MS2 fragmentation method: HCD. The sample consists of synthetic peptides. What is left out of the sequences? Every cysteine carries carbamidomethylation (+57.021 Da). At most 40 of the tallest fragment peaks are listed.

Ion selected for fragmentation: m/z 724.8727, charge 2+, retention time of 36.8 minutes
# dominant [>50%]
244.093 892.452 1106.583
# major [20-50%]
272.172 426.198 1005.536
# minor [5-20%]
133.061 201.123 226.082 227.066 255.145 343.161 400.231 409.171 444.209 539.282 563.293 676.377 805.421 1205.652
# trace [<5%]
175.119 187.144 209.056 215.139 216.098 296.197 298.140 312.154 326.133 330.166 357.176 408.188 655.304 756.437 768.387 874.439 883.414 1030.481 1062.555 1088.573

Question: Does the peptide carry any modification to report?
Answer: No, there is none to report.

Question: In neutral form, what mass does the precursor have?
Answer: Computed: 1447.731 Da. Method: (m/z − 1.00728) × 2.

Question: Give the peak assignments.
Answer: 175.119 [y1] | 272.172 [y2] | 400.231 [y3] | 563.293 [y4] | 676.377 [y5] | 805.421 [y6] | 892.452 [y7] | 1005.536 [y8] | 1106.583 [y9] | 1205.652 [y10] | 244.093 [b2] | 343.161 [b3] | 444.209 [b4] | 255.145 [y2-NH3] | 874.439 [y7-H2O] | 1088.573 [y9-H2O] | 226.082 [b2-H2O] | 227.066 [b2-NH3] | 326.133 [b3-NH3] | 426.198 [b4-H2O] | 539.282 [b5-H2O] | 216.098 [a2] | 187.144 [internal TI-CO] | 201.123 [internal VT] | 215.139 [internal TI] | 312.154 [internal ISE-H2O] | 330.166 [internal ISE]

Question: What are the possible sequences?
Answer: DQVTISEIYQPR
Assignment confidence: 0.99

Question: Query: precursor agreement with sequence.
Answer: By calculation the m/z is 724.8726, which means an error of +0.1 ppm.

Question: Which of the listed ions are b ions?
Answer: b2, b3 and b4.

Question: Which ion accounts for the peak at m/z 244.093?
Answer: That peak, m/z 244.093, is b2: the first 2 residues (DQ), charge 1+.